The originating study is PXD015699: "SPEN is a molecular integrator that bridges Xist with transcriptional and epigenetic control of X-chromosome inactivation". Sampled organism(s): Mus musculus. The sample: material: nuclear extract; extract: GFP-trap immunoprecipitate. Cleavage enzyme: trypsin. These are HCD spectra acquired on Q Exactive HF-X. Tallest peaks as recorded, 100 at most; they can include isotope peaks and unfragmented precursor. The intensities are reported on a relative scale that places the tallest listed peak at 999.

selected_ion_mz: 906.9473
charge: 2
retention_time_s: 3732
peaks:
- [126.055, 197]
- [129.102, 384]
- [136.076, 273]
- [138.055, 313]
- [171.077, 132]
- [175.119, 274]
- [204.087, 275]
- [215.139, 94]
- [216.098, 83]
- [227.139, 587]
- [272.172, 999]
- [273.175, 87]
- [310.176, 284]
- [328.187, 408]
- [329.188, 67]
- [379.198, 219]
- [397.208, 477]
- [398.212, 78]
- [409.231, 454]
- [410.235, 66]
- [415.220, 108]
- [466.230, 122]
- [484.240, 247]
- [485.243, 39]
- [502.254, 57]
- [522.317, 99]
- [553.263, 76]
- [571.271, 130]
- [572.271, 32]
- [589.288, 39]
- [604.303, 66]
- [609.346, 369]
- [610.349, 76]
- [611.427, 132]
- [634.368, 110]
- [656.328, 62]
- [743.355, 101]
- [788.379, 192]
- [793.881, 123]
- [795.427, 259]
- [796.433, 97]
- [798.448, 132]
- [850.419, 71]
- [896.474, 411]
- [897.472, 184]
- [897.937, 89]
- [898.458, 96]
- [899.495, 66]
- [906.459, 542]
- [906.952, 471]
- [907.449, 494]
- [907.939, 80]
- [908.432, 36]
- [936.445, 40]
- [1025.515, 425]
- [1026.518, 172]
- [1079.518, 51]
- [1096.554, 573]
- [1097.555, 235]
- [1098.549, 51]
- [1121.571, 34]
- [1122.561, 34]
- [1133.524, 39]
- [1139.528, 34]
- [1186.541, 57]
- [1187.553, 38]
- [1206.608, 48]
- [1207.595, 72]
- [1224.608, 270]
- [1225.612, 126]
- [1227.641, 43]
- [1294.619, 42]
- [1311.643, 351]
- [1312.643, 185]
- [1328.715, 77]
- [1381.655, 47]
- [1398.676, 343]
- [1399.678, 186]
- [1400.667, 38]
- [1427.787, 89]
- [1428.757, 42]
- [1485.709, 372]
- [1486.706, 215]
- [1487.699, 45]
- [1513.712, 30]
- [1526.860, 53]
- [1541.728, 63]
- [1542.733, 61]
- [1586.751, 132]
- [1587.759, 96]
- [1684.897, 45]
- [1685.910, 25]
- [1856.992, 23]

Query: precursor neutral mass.
Result 1811.880 Da; calc: (m/z − 1.00728) × 2.

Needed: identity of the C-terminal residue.
R, arginine.

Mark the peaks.
175.12,y1
272.17,y2
409.23,y3
522.32,y4
609.35,y5
795.43,y6
896.47,y7
1025.52,y8
1096.55,y9
1224.61,y10
1311.64,y11
656.33,y11(2+)
1398.68,y12
1485.71,y13
743.36,y13(2+)
1586.75,y14
793.88,y14(2+)
850.42,y15(2+)
227.14,b2
328.19,b3
415.22,b4
502.25,b5
589.29,b6
788.38,b8
1541.73,b14
1079.52,y9-NH3
1206.61,y10-H2O
1207.60,y10-NH3
1294.62,y11-NH3
1381.66,y12-NH3
310.18,b3-H2O
397.21,b4-H2O
484.24,b5-H2O
571.27,b6-H2O
1186.54,b11-H2O
897.94,precursor-H2O(2+)
906.95,precursor(2+)
215.14,LT internal
216.10,SQ internal
273.18,y2 M+1
329.19,b3 M+1
398.21,b4-H2O M+1
410.24,y3 M+1
485.24,b5-H2O M+1
572.27,b6-H2O M+1
610.35,y5 M+1
796.43,y6 M+1
897.47,y7 M+1
907.45,precursor(2+) M+1
1026.52,y8 M+1
1097.56,y9 M+1
1098.55,y9 M+2
1187.55,b11-H2O M+1
1225.61,y10 M+1
1312.64,y11 M+1
1399.68,y12 M+1
1486.71,y13 M+1
1487.70,y13 M+2
1542.73,b14 M+1
1587.76,y14 M+1

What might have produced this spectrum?
[Acetyl]-ALTSSSQAETWSLHPR, probability 0.99